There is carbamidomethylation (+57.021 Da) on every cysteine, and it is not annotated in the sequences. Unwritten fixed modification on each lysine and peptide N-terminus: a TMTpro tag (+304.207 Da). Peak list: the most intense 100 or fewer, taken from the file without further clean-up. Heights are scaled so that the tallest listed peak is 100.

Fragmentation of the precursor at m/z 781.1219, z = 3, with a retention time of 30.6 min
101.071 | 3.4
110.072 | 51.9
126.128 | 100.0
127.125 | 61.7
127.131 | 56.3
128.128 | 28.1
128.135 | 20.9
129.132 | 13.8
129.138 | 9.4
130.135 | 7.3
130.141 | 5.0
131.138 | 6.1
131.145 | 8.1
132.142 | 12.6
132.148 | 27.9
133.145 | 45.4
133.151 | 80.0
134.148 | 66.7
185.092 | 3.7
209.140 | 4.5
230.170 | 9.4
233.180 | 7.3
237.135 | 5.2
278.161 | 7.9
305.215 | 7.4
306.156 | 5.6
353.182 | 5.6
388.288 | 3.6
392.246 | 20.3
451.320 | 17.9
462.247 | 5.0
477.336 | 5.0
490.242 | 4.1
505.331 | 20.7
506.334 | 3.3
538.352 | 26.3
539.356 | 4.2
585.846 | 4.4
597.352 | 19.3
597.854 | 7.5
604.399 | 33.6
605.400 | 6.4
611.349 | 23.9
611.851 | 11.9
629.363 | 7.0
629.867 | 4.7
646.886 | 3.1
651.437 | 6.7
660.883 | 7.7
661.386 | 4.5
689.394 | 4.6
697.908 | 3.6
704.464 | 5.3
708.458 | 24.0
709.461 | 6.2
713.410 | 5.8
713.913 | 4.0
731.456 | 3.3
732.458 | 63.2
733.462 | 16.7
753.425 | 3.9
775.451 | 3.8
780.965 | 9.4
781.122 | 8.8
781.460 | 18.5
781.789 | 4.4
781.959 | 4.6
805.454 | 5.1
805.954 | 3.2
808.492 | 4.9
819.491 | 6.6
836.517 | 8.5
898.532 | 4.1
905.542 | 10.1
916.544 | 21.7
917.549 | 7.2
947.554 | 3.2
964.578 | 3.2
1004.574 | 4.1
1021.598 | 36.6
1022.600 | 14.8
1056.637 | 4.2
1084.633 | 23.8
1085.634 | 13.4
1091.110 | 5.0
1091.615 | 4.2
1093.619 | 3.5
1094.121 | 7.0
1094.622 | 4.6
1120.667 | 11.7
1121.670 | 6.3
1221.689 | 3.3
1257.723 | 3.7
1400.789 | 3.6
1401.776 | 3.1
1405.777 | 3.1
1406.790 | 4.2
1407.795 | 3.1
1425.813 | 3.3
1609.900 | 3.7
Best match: SIVQPSPAHVGQQGLSK (prob. 99%)
Modified residues: only the fixed ones
Chemical formula: C91[13C]14H175N25[15N]4O30
Explained intensity: 90%
Bonds covered: 14 of 16
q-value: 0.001
Taxon: Homo sapiens
Precursor neutral mass: 2340.344 Da
Cleavage: one end was not made by the enzyme
What each peak is: {"451.320": "y1", "538.352": "y2", "651.437": "y3", "708.458": "y4", "836.517": "y5", "964.578": "y6", "1021.598": "y7", "1120.667": "y8", "1257.723": "y9", "629.363": "y9^2", "1425.813": "y11", "713.410": "y11^2", "1609.900": "y13", "805.454": "y13^2", "392.246": "b1", "505.331": "b2", "604.399": "b3", "732.458": "b4", "916.544": "b6", "1084.633": "b8", "1221.689": "b9", "611.349": "b9^2", "660.883": "b10^2", "689.394": "b11^2", "753.425": "b12^2", "819.491": "y5-NH3", "947.554": "y6-NH3", "1004.574": "y7-NH3", "898.532": "b6-H2O", "477.336": "a2", "704.464": "a4", "1056.637": "a8", "775.451": "precursor-NH3^3", "781.122": "precursor^3", "185.092": "internal-PS", "209.140": "internal-HV-CO", "237.135": "internal-HV", "306.156": "internal-PAH", "353.182": "internal-PSPA", "462.247": "internal-PAHVG", "490.242": "internal-PSPAH", "101.071": "immonium Q", "110.072": "immonium H", "305.215": "cleaved tag", "126.128": "reporter", "127.125": "reporter", "127.131": "reporter", "128.128": "reporter", "128.135": "reporter", "129.132": "reporter", "129.138": "reporter", "130.135": "reporter", "130.141": "reporter", "131.138": "reporter", "131.145": "reporter", "132.142": "reporter", "132.148": "reporter", "133.145": "reporter", "133.151": "reporter", "134.148": "reporter", "506.334": "b2 isotope", "539.356": "y2 isotope", "605.400": "b3 isotope", "611.851": "b9^2 isotope", "629.867": "y9^2 isotope", "661.386": "b10^2 isotope", "709.461": "y4 isotope", "713.913": "y11^2 isotope", "733.462": "b4 isotope", "781.460": "precursor^3 isotope", "781.789": "precursor^3 2nd isotope", "805.954": "y13^2 isotope", "917.549": "b6 isotope", "1022.600": "y7 isotope", "1085.634": "b8 isotope", "1121.670": "y8 isotope"}

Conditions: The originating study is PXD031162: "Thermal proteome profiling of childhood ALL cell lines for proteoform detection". The biological material was derived from Homo sapiens. Thermal proteome profiling of 20 childhood B cell precursor acute lymphoblastic leukemia cell lines was used to detect functional proteoform groups from peptide melting curves and to link proteoform thermal stability to drug sensitivity. Each TMTpro 16-plex set combines eight heating temperatures (41–63 °C) of two cell lines and was deeply fractionated by HiRIEF before LC-MS/MS. The sample: material: cells; health: childhood B cell precursor acute lymphoblastic leukemia; extract: soluble protein after heat treatment; fraction: 56. Digested with trypsin. Measured on Q Exactive HF (HCD).